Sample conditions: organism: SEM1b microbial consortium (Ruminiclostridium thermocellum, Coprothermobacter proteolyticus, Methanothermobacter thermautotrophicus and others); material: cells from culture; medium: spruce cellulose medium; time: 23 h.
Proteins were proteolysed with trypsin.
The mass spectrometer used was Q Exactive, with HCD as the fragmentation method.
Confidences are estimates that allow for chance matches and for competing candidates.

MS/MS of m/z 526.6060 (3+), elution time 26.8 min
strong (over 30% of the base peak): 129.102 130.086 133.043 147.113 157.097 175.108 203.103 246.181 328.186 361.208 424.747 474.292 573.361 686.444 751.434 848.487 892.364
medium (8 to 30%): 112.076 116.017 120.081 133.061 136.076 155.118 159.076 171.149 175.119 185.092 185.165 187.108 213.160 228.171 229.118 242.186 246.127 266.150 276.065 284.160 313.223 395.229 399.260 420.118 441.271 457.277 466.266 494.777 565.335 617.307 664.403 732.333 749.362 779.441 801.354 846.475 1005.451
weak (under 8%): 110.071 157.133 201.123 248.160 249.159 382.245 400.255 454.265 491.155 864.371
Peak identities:
| m/z | ion |
|---|---|
| 129.102 | y1-H2O |
| 130.086 | y1-NH3 |
| 133.043 | imm(C(cam)) |
| 147.113 | y1 |
| 228.171 | y2-H2O |
| 242.186 | b2 |
| 246.181 | y2 |
| 313.223 | b3 |
| 328.186 | VLD internal |
| 361.208 | y3 |
| 382.245 | b4-H2O |
| 400.255 | b4 |
| 420.118 | SGC[Carbamidomethyl]D internal |
| 441.271 | IVLD internal |
| 457.277 | b5 |
| 474.292 | y4 |
| 573.361 | y5 |
| 617.307 | b6 |
| 686.444 | y6 |
| 732.333 | b7 |
| 846.475 | y7 |
| 864.371 | a8 |
| 892.364 | b8 |
| 1005.451 | b9 |
Candidates: {"KIASGC[Carbamidomethyl]DC[Carbamidomethyl]IVLDVK": 0.99}
Modified residues: carbamidomethylation on C6 and carbamidomethylation on C8
Calculated monoisotopic mass: 1576.7953 Da
Share of listed intensity explained: 53%
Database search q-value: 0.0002
Source protein: Pyrimidine-nucleoside phosphorylase (Cthe_0678, A3DD84)
Organism: Acetivibrio thermocellus
Order not fixed by the main ion series: K1-I2